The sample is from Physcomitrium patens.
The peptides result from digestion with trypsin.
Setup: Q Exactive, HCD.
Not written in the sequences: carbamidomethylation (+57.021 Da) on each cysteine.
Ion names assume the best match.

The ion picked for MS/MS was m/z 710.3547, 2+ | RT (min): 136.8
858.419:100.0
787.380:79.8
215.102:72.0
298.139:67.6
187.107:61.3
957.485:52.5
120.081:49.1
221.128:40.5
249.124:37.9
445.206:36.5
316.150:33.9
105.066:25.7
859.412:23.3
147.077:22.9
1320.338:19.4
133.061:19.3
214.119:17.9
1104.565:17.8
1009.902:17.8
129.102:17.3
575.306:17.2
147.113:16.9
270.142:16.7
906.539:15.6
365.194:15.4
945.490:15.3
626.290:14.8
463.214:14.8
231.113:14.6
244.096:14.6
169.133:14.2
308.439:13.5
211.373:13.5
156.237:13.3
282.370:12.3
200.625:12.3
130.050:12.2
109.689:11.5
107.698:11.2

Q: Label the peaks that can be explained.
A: 147.11 y1 +K, 575.31 y5, 787.38 y7 +PD, 858.42 y8 +A, 957.49 y9 +V, 1104.57 y10 +F, 215.10 b2 +DV, 316.15 b3 +T, 463.21 b4 +F, 129.10 y1-H2O, 298.14 b3-H2O, 445.21 b4-H2O, 187.11 a2, 221.13 int TF-CO, 231.11 int TF-H2O, 249.12 int TF, 120.08 imm F

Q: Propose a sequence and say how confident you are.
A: DVTFVAPDGEEIK
Probability correct: 0.99

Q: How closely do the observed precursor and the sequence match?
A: The calculated m/z is 710.3537, so the error is +1.4 ppm.

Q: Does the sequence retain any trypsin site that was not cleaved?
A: It has none.

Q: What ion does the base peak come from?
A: Identity of m/z 858.419: y8 - the last 8 residues (APDGEEIK), charge 1+.

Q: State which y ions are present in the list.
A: y1, y5, y7, y8, y9 and y10.